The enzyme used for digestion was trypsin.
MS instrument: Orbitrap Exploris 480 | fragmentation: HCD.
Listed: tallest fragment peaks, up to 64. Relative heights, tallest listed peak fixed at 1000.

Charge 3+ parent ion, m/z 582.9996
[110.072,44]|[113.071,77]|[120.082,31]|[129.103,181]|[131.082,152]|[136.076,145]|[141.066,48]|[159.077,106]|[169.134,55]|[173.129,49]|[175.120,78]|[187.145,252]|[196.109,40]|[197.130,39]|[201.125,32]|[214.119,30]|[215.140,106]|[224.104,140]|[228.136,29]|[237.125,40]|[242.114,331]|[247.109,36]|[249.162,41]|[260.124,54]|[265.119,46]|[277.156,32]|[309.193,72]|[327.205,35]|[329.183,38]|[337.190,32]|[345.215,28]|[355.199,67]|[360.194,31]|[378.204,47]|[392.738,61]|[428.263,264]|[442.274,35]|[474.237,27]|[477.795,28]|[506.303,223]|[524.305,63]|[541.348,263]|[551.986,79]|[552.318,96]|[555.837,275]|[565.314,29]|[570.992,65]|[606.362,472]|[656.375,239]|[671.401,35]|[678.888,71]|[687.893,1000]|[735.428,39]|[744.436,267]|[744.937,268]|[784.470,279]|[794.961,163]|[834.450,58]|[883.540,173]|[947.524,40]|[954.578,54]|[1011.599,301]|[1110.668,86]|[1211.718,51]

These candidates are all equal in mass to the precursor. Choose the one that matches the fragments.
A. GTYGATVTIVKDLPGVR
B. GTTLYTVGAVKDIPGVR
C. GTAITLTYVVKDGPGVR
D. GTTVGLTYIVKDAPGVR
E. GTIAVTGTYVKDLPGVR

B fits best.

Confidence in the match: very strong, 99%
Ions assigned: a2 at 131.082; Imm-Y at 136.076; b2-18 at 141.066; b2 at 159.077; int. TV-28 at 173.129; y1 at 175.120; int. TL-28 at 187.145; int. TL-18 at 197.130; int. TV at 201.125; int. TL at 215.140; int. VGA at 228.136; int. YT-28 at 237.125; b3-18 at 242.114; int. YT-18 at 247.109; int. LY-28 at 249.162; b3 at 260.124; int. YT at 265.119; int. LY at 277.156; int. VGAV at 327.205; int. TVGA at 329.183; b4-18 at 355.199; int. TLY-18 at 360.194; int. TLY at 378.204; y7^2+ at 392.738; y4 at 428.263; y8^2+ at 442.274; y9^2+ at 477.795; y10^2+ at 506.303; y5 at 541.348; y11^2+ at 555.837; y12^2+ at 606.362; y6 at 656.375; y13-18^2+ at 678.888; y13^2+ at 687.893; y14-18^2+ at 735.428; y14^2+ at 744.436; y14^2+ isotope at 744.937; y7 at 784.470; y15^2+ at 794.961; y8 at 883.540; y9 at 954.578; y10 at 1011.599; y11 at 1110.668; y12 at 1211.718